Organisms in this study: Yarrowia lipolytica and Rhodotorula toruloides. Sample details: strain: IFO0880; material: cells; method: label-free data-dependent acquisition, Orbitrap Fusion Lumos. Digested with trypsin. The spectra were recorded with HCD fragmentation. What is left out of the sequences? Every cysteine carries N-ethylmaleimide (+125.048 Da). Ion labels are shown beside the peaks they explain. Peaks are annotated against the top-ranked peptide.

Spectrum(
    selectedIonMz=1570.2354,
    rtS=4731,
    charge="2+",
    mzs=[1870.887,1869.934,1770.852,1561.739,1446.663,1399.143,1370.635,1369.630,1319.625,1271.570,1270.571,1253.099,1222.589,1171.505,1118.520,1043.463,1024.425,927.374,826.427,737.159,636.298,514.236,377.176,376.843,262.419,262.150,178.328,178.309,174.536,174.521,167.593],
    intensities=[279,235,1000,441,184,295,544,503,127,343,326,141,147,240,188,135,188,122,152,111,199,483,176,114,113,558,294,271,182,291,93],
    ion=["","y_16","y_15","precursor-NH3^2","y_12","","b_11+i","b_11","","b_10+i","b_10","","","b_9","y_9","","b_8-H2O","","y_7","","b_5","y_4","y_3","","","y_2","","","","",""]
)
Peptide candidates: {"FPVYEYNEEVVPQVQAEYEQAIHDSR": "good"}
PTMs: none
Molecular formula: C141H203N35O47
Bond coverage: 10 of 25
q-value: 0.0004
Order not shown by the fragments: F1-E5, Y6-E9, P12-V14, Q15-E17, Y18-E19, Q20-I22, S25-R26